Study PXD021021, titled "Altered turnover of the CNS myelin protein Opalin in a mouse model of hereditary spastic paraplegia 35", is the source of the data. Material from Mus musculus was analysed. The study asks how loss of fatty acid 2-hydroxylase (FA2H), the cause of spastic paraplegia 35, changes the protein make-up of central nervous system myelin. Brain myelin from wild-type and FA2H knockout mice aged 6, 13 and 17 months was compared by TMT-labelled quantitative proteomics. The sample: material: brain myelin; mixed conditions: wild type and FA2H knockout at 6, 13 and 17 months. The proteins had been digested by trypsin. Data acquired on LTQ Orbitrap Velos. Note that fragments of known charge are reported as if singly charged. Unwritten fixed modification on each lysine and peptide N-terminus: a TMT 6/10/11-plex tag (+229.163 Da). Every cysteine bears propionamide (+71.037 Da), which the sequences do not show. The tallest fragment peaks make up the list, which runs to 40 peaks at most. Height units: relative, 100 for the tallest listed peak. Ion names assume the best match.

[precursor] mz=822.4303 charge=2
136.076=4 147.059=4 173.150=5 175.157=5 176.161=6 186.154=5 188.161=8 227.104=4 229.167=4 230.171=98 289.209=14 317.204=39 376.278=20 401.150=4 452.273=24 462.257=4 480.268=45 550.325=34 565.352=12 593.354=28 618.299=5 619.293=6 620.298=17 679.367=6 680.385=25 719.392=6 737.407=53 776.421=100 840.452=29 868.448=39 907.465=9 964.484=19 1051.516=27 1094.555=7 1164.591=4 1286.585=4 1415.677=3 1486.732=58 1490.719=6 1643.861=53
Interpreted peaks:
| m/z | ion |
|---|---|
| 136.076 | imm. Y |
| 227.104 | int. PE |
| 230.171 | intact tag |
| 289.209 | a1+ |
| 317.204 | b1+ |
| 376.278 | y1+ |
| 401.150 | int. PEC |
| 452.273 | a2+ |
| 462.257 | b2-H2O+ |
| 480.268 | b2+ |
| 550.325 | y2+ |
| 565.352 | a3+ |
| 593.354 | b3+ |
| 679.367 | y3+ |
| 680.385 | b4+ |
| 719.392 | b5-H2O+ |
| 737.407 | b5+ |
| 776.421 | y4+ |
| 840.452 | a6+ |
| 868.448 | b6+ |
| 907.465 | y5+ |
| 964.484 | y6+ |
| 1051.516 | y7+ |
| 1094.555 | b8+ |
| 1164.591 | y8+ |
| 1643.861 | precursor+ |
Assignment: SYLSGMPECK - firm, 99%
Mods: only the fixed ones | Precursor mass error: -0.2 ppm | Explained intensity: 84% | Bond coverage: 9 of 9 | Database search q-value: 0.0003 | Source protein: AP-2 complex subunit mu (Ap2m1, P84091) | Position in protein: 204-213 | Neutral mass: 1642.846 Da